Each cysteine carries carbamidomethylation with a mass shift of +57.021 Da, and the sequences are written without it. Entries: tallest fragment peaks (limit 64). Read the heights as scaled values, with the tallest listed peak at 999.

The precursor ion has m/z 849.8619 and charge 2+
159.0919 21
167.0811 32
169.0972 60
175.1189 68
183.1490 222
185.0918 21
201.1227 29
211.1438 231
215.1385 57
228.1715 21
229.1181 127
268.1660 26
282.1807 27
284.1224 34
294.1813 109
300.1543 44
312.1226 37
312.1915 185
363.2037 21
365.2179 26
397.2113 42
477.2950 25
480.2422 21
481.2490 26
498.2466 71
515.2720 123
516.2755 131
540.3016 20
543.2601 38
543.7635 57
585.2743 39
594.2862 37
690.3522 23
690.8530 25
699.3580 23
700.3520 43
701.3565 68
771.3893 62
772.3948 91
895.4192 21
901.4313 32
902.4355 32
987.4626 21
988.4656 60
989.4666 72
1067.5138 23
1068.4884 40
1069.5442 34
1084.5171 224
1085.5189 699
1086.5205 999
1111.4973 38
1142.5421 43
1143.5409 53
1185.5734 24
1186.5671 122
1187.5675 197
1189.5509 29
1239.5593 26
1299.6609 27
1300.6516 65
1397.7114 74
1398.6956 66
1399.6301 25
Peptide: MAPCQSEYWWQGR (prob. 90%)
PTMs: only the fixed ones; Intensity explained: 3%; Bonds covered: 4 of 12; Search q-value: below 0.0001; Protein match: Copper binding protein, copper sensitivity (cutA, Q1LI65); Position in protein: 51-63; Taxon: Cupriavidus metallidurans; Residues the ladder does not order: M1-C4, S6-E7, Y8-G12
Peaks accounted for:
y1 175.12
y8 1111.50
y9 1239.56
y6 895.42
imm. W 159.09

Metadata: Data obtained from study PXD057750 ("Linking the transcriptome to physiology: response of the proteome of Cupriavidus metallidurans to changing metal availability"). The sample is from Cupriavidus metallidurans CH34. The sample: medium: Tris-buffered mineral salt medium with sodium gluconate. Digestion was done with trypsin. Fragmentation by HCD; spectra measured on Orbitrap Exploris 480.